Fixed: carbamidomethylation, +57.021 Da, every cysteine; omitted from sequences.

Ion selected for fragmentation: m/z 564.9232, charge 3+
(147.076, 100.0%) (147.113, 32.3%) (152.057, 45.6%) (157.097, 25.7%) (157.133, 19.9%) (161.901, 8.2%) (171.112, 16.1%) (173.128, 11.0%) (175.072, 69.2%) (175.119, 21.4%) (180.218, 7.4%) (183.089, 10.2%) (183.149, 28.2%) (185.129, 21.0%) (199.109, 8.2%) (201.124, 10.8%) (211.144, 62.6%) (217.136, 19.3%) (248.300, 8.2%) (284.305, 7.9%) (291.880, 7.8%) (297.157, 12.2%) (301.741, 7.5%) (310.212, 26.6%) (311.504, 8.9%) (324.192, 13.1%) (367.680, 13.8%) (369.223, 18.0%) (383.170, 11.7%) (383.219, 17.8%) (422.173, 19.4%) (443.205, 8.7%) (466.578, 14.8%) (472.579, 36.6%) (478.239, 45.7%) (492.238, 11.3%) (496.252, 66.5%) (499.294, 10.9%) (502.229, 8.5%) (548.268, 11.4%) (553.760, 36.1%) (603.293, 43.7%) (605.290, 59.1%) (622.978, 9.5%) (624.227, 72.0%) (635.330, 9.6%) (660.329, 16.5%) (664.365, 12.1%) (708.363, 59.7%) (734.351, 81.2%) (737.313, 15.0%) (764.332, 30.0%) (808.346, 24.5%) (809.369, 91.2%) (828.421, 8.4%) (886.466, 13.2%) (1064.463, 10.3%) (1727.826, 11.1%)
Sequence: THGSIPYEALSDCDK
Estimated confidence: almost certain, 99%
Could also be: none
Cleavages seen: 8 of 14 | Observed mass: 1691.748 Da | Order not fixed by the main ion series: T1-S4, Y7-E8, S11-D12, C13-D14
Fragment ions:
147.113	y1
297.157	b6 2+
383.170	b4
422.173	y3
443.205	b8 2+
478.239	b5-H2O
496.252	b5
624.227	y5
737.313	y6
808.346	y7

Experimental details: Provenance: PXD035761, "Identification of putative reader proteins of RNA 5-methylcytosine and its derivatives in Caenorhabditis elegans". Sample organism: Caenorhabditis elegans. Sample conditions: material: whole worm lysate, RNA bait pulldown; time: gravid adult; medium: NGM plates with E. coli HB101. The digestion used trypsin. Analysis was carried out on Q Exactive. Processing: isotope clusters collapsed and converted to charge 1; other peaks left as measured.